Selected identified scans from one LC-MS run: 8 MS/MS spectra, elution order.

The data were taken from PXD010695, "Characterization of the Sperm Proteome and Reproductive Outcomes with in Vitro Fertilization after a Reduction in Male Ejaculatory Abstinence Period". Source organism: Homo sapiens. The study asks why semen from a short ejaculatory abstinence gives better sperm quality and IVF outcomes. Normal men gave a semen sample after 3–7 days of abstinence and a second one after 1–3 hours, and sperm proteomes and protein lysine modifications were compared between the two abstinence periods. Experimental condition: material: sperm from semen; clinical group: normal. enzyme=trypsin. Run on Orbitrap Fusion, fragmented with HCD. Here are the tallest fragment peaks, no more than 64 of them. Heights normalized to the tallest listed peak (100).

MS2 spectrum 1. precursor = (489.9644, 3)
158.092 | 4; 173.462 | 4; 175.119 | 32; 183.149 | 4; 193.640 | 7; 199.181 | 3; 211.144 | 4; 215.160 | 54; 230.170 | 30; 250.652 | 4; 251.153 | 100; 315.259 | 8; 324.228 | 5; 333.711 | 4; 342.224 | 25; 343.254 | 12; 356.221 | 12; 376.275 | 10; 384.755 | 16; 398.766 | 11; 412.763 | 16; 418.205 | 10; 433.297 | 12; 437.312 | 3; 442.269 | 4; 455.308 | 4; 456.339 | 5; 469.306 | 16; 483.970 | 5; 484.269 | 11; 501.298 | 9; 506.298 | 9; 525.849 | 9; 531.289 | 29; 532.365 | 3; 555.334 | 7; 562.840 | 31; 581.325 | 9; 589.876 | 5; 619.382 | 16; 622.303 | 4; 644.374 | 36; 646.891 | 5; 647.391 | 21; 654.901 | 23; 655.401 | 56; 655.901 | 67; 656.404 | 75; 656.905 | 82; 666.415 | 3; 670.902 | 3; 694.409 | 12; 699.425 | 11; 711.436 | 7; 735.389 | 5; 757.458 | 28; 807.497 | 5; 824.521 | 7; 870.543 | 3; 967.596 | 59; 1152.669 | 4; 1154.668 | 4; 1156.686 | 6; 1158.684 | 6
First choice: [TMT6plex]-RDPIIILQDR (probable, 90%)
Modified residues: a TMT 6/10/11-plex tag on the N-terminus
Bonds covered: 9 of 9
Marked peaks: y1-NH3 (158.09); y1 (175.12); int PI-CO (183.15); b1++ (193.64); int PI (211.14); intact tag (230.17); b2++ (251.15); int PII (324.23); b4++ (356.22); b5++ (412.76); y3 (418.21); int PIII (437.31); b6++ (469.31); b2-NH3 (484.27); b2 (501.30); b7++ (525.85); y4 (531.29); b3-NH3 (581.33); b8++ (589.88); y5 (644.37); b9++ (647.39); b4-NH3 (694.41); b4 (711.44); y6 (757.46); b5-NH3 (807.50); b5 (824.52); y7 (870.54); y8 (967.60)

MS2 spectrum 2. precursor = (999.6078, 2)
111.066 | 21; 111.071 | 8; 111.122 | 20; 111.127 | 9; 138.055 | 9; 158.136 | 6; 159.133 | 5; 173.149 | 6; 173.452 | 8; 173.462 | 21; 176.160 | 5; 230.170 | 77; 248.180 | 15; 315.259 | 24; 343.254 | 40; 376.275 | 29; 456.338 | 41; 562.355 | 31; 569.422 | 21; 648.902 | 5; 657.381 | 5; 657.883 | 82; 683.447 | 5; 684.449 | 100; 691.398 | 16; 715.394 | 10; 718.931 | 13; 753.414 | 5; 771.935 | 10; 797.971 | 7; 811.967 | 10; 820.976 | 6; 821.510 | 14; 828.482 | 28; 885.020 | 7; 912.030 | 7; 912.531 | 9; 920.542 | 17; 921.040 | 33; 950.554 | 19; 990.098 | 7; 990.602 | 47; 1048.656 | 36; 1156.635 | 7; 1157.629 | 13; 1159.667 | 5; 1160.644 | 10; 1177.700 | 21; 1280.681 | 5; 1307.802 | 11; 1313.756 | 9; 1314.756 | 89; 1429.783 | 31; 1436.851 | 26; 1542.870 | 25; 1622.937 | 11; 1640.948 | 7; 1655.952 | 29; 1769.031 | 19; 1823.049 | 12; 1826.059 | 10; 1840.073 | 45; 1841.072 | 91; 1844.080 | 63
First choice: [TMT6plex]-ILLDHEK[TMT6plex]EWK[TMT6plex] (secure, 99%)
Modified residues: a TMT 6/10/11-plex tag on the N-terminus, a TMT 6/10/11-plex tag on K7 and a TMT 6/10/11-plex tag on K10
Bonds covered: 9 of 9
Marked peaks: intact tag (230.17); a1 (315.26); b1 (343.25); y1 (376.28); b2 (456.34); y2 (562.36); b3 (569.42); y6++ (657.88); b4 (684.45); y3 (691.40); y7++ (715.39); b8++ (718.93); int HEK[TMT6plex]E (753.41); y8++ (771.94); b9++ (811.97); b5 (821.51); y9++ (828.48); b6 (950.55); precursor-H2O++ (990.60); y4 (1048.66); y5 (1177.70); b7 (1307.80); y6 (1314.76); y7 (1429.78); b8 (1436.85); y8 (1542.87); b9 (1622.94); y9 (1655.95)

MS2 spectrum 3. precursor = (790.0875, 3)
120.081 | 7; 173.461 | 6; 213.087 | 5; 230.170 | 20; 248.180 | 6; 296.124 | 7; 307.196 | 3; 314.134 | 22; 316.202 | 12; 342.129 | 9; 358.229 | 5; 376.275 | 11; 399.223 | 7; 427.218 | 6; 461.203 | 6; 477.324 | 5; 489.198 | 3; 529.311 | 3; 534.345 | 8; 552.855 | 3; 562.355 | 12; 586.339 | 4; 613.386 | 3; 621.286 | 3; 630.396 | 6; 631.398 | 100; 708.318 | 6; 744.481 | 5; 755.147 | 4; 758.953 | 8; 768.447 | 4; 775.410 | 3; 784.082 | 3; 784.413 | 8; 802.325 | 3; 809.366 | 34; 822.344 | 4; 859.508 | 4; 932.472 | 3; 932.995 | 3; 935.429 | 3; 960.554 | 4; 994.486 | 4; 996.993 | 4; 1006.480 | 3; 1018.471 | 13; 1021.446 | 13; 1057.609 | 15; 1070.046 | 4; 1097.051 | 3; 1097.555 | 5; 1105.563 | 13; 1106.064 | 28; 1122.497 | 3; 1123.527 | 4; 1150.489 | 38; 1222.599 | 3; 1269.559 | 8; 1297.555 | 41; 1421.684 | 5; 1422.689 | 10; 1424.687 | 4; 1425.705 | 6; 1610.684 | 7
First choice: [TMT6plex]-NC[Carbamidomethyl]TC[Carbamidomethyl]GLAEELEK[TMT6plex]EK[TMT6plex] (probable, 90%)
Modified residues: a TMT 6/10/11-plex tag on the N-terminus, carbamidomethylation on C2, carbamidomethylation on C4, a TMT 6/10/11-plex tag on K12 and a TMT 6/10/11-plex tag on K14
Bonds covered: 5 of 13
Marked peaks: intact tag (230.17); y1 (376.28); y5++ (552.86); precursor-H2O+++ (784.08); precursor-NH3+++ (784.41); b5 (822.34); b12++ (932.47); b6 (935.43); b13++ (996.99)

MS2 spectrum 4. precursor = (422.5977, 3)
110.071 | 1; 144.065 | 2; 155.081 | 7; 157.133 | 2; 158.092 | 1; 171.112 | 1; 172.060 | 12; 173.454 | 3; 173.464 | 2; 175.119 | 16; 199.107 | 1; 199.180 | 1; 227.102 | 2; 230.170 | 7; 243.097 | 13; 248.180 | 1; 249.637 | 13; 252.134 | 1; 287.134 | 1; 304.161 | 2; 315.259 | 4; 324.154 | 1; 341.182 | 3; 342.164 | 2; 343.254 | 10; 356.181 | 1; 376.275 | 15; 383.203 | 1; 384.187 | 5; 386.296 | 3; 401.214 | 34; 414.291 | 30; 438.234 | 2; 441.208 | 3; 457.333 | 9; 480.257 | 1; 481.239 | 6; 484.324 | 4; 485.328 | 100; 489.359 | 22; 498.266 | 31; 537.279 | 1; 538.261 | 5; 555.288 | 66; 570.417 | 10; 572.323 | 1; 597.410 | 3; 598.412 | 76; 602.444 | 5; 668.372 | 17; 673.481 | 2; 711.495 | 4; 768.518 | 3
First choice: [TMT6plex]-LAALLGPPER (secure, 99%)
Modified residues: a TMT 6/10/11-plex tag on the N-terminus
Bonds covered: 9 of 9
Marked peaks: int GP (155.08); y1-NH3 (158.09); int LG (171.11); y1 (175.12); int PE-CO (199.11); int PE (227.10); intact tag (230.17); y4++ (249.64); int GPP (252.13); y2-NH3 (287.13); y2 (304.16); a1 (315.26); int PPE (324.15); b1 (343.25); y3-H2O (383.20); y3-NH3 (384.19); a2 (386.30); y3 (401.21); b2 (414.29); a3 (457.33); y4-H2O (480.26); y4-NH3 (481.24); b3 (485.33); y4 (498.27); y5-H2O (537.28); y5-NH3 (538.26); y5 (555.29); a4 (570.42); b4 (598.41); y6 (668.37); b5 (711.50); b6 (768.52)

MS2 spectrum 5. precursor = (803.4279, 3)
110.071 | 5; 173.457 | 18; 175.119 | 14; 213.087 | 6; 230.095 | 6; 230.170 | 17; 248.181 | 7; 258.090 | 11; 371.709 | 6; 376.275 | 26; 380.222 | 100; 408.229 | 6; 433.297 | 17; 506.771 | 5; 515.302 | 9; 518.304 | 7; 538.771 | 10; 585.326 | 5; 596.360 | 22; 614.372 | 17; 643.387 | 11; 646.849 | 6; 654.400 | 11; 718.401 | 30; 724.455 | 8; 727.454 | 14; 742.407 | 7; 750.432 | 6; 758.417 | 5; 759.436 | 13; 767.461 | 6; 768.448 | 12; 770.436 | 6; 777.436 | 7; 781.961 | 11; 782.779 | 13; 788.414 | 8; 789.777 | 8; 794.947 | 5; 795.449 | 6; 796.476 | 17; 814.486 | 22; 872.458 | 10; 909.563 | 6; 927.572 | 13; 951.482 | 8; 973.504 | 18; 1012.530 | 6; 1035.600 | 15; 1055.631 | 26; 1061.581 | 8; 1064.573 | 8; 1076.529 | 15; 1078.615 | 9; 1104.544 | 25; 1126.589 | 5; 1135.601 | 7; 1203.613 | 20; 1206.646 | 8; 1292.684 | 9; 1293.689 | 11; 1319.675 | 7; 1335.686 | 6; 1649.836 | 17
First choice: [TMT6plex]-MALENYLAALQSDPPRPHR (probable, 90%)
Modified residues: a TMT 6/10/11-plex tag on the N-terminus
Bonds covered: 7 of 18
Marked peaks: H immonium (110.07); y1 (175.12); intact tag (230.17); y6-NH3++ (371.71); y6++ (380.22); int PPRPH (585.33); y6-NH3 (742.41); y6 (759.44); b5 (788.41); b6 (951.48); b7 (1064.57); b8 (1135.60); b9 (1206.65); b13 (1649.84)

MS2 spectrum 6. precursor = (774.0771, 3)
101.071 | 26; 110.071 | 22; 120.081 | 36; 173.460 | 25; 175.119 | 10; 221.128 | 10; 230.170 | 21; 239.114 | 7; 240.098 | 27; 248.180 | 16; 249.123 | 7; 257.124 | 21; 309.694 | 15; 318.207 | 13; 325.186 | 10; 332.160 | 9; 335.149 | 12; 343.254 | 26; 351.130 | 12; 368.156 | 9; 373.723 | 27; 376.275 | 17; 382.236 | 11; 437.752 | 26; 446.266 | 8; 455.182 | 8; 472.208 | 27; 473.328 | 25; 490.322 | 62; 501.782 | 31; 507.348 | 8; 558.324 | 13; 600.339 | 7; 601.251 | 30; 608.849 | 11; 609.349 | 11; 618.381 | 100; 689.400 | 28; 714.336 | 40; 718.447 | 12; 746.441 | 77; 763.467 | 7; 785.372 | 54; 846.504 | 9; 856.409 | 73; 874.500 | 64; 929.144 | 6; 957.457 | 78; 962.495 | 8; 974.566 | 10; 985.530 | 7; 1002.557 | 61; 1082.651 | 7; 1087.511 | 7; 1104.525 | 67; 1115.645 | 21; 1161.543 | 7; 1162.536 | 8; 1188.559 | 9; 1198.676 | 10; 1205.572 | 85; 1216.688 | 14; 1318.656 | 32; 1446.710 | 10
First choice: [TMT6plex]-LFQQQQLTFTAALEHC[Carbamidomethyl]R (secure, 99%)
Modified residues: a TMT 6/10/11-plex tag on the N-terminus and carbamidomethylation on C16
Bonds covered: 16 of 16
Marked peaks: Q immonium (101.07); H immonium (110.07); F immonium (120.08); y1 (175.12); int TF-CO (221.13); intact tag (230.17); int TF (249.12); int QQ (257.12); y2 (335.15); b1 (343.25); y3-NH3 (455.18); y3 (472.21); b2 (490.32); y4 (601.25); b3 (618.38); y5 (714.34); a4 (718.45); b4 (746.44); y6 (785.37); a5 (846.50); y7 (856.41); b5 (874.50); y8 (957.46); a6 (974.57); b6-NH3 (985.53); b6 (1002.56); y9 (1104.53); b7 (1115.65); b8-H2O (1198.68); y10 (1205.57); b8 (1216.69); y11 (1318.66); y12 (1446.71)

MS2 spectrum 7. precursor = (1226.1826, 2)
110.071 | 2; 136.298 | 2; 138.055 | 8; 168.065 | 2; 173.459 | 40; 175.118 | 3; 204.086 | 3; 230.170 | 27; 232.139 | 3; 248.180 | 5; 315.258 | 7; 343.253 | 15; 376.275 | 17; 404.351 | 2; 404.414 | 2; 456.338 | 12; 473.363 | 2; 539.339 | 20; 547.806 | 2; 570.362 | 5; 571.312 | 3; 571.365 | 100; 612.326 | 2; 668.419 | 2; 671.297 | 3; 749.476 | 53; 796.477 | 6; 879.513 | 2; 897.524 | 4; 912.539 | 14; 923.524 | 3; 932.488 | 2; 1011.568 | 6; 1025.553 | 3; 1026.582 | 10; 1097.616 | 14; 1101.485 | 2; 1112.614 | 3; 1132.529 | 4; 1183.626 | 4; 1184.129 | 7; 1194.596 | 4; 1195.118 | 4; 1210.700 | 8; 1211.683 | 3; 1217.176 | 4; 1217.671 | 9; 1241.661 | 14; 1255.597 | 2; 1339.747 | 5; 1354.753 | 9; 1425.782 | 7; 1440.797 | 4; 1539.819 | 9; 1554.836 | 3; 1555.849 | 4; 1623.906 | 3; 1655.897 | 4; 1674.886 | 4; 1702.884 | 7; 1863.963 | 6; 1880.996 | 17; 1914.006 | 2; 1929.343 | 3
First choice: [TMT6plex]-LLDPQTNTEIANYPIYK[TMT6plex] (secure, 99%)
Modified residues: a TMT 6/10/11-plex tag on the N-terminus and a TMT 6/10/11-plex tag on K17
Bonds covered: 15 of 16
Marked peaks: intact tag (230.17); a1 (315.26); b1 (343.25); y1 (376.28); b2 (456.34); y2 (539.34); b3 (571.37); b4 (668.42); int PQTNTE (671.30); y4 (749.48); b5 (796.48); b6-H2O (879.51); b6 (897.52); y5 (912.54); y14-NH3++ (932.49); b7 (1011.57); y6 (1026.58); y7 (1097.62); b8 (1112.61); y8 (1210.70); precursor-H2O++ (1217.18); precursor-NH3++ (1217.67); b9 (1241.66); y9 (1339.75); b10 (1354.75); b11 (1425.78); y10 (1440.80); b12 (1539.82); y11 (1554.84); y11 iso1 (1555.85); y12 (1655.90); a13 (1674.89); b13 (1702.88); y14-NH3 (1863.96); y14 (1881.00)

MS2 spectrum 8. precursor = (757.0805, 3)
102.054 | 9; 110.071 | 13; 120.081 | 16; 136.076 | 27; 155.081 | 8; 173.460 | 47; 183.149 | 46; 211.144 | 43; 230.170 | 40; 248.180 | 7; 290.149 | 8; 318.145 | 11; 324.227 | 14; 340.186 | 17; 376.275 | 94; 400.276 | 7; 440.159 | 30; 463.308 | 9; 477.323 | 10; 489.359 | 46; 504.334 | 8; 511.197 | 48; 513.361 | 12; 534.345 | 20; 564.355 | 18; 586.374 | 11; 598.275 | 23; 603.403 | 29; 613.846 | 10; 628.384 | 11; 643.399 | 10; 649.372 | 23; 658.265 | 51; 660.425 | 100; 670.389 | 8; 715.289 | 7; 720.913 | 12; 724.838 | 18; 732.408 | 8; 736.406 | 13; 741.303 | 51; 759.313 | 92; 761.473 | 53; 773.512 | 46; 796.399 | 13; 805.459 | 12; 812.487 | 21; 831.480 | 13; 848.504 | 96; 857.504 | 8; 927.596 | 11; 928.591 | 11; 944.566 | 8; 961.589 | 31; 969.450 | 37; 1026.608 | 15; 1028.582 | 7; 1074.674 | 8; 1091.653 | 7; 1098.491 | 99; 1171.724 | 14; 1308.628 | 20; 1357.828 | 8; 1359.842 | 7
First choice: [Acetyl]-MEHAFTPLEPLLSTGNLK[TMT6plex] (probable, 90%)
Modified residues: acetylation on the N-terminus and a TMT 6/10/11-plex tag on K18
Bonds covered: 14 of 17
Marked peaks: E immonium (102.05); H immonium (110.07); F immonium (120.08); int PL-CO (183.15); int PL (211.14); intact tag (230.17); int PLL (324.23); int PLE (340.19); y1 (376.28); b3 (440.16); y2 (489.36); b4 (511.20); b10++ (598.28); y3 (603.40); y4-NH3 (643.40); b5 (658.27); y4 (660.43); b6-H2O (741.30); b6 (759.31); y5 (761.47); b14-H2O++ (796.40); y6-NH3 (831.48); y6 (848.50); y7-NH3 (944.57); y7 (961.59); b8 (969.45); y8 (1074.67); b9 (1098.49); y9 (1171.72); b11 (1308.63)